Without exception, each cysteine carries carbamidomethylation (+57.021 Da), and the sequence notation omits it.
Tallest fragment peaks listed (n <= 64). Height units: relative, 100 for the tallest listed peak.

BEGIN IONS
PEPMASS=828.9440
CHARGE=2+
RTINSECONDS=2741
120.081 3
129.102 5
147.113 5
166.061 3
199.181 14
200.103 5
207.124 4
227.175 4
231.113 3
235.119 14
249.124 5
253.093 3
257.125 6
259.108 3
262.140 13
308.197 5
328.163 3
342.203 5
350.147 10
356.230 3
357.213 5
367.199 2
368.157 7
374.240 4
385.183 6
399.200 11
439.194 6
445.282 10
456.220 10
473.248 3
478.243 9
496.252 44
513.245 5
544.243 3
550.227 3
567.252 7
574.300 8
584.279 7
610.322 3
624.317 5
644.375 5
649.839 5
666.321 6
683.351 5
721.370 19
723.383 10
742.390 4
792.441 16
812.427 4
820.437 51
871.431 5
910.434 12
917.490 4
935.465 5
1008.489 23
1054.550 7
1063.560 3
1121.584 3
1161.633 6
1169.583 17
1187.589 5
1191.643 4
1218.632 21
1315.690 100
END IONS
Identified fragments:
- 147.113: y1+
- 262.140: y2+
- 399.200: y3+
- 496.252: y4+
- 742.390: y6+
- 871.431: y7+
- 1008.489: y8+
- 1121.584: y9+
- 1218.632: y10+
- 1315.690: y11+
- 227.175: b2+
- 342.203: b3+
- 1161.633: b10+
- 129.102: y1-H2O+
- 478.243: y4-H2O+
- 199.181: a2+
- 820.437: precursor-NH3++
- 207.124: internal PH-CO
- 235.119: internal PH
- 253.093: internal HD
- 308.197: internal PPL
- 350.147: internal PHD
- 513.245: internal HEFV
- 574.300: internal PPLHE
- 624.317: internal PLHEF
- 721.370: internal PPLHEF
- 723.383: internal PLHEFV
- 120.081: imm F
ID: LIDPPLHEFVPHDK
Conf.: 99%
Calculated monoisotopic mass: 1655.8671 Da
Bonds covered: 11 of 13
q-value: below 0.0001
Precursor neutral mass: 1655.873 Da
Stretches of unproven order: F9-V10

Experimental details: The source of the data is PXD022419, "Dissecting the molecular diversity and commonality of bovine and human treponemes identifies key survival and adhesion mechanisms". Conditions of this sample: organism: Treponema phagedenis; material: cell pellet. The peptides come from proteins digested with trypsin. Run on Q Exactive.